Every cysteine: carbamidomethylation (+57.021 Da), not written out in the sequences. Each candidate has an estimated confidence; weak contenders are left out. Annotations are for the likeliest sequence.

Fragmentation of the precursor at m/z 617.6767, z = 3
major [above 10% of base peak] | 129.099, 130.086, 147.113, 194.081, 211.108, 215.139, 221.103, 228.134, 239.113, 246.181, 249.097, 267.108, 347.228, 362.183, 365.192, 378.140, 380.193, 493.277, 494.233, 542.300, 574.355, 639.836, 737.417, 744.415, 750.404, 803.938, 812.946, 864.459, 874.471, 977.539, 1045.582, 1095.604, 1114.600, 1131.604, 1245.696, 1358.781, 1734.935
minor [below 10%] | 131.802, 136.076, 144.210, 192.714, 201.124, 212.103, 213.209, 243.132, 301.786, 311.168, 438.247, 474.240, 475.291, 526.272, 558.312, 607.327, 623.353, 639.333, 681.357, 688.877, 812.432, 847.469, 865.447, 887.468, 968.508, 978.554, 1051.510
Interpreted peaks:
y1-17	130.09
imm Y	136.08
y1	147.11
int(LS)	201.12
b2-17	211.11
int(EI-28)	215.14
b2	228.13
int(HE-28)	239.11
int(EI)	243.13
y2	246.18
int(HE-18)	249.10
int(HE)	267.11
y3	347.23
int(HEI-18)	362.18
b3	365.19
int(HEI)	380.19
y4	475.29
int(HEIL)	493.28
b4	494.23
y5	574.36
b5	607.33
b11(2+)	639.33
b12(2+)	688.88
y6	737.42
y14-17(2+)	803.94
b8	864.46
y7	874.47
b9	977.54
b10	1114.60
y10	1131.60
y15-17	1734.94
Plausible peptides: {"VQHEILSGLHYVQTVK": "almost certain"}
PTMs: none | Theoretical neutral mass: 1850.0050 Da | Precursor error: +1.7 ppm | Share of listed intensity explained: 65% | Cleavages seen: 13 of 15 | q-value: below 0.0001 | Protein match: Rho GDP-dissociation inhibitor (SMACR_04679, A0A8S8ZS16) | Position in protein: 112-127 | Precursor neutral mass: 1850.008 Da

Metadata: The sample originates from Sordaria macrospora. Proteolysis: trypsin.